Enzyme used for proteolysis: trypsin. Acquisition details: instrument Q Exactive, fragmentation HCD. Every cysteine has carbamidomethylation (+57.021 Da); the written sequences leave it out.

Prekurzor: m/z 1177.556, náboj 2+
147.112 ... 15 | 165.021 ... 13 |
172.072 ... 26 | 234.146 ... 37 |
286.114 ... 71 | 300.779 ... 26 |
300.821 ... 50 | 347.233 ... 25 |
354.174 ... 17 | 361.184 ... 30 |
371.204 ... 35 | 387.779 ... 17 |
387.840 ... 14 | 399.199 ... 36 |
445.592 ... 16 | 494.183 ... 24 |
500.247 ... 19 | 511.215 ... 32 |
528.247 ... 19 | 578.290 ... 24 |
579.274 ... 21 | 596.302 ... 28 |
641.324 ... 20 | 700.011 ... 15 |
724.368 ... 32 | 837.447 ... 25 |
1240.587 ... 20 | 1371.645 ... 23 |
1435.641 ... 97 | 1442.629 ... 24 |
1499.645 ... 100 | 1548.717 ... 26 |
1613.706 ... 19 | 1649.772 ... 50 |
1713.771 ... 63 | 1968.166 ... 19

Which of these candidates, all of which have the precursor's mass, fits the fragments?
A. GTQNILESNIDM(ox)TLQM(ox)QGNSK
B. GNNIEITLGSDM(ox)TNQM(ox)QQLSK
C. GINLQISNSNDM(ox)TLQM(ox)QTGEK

Final answer: B, GNNIEITLGSDM(ox)TNQM(ox)QQLSK.

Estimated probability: 99%
Assigned peaks: {"147.112": "y1", "172.072": "b2", "234.146": "y2", "286.114": "b3", "347.233": "y3", "371.204": "a4", "399.199": "b4", "500.247": "a5", "511.215": "b5-NH3", "528.247": "b5", "641.324": "b6", "724.368": "b7-H2O", "837.447": "b8-H2O", "1240.587": "y10", "1435.641": "y13-CH4SO", "1442.629": "y12", "1499.645": "y13", "1649.772": "y15-CH4SO", "1713.771": "y15"}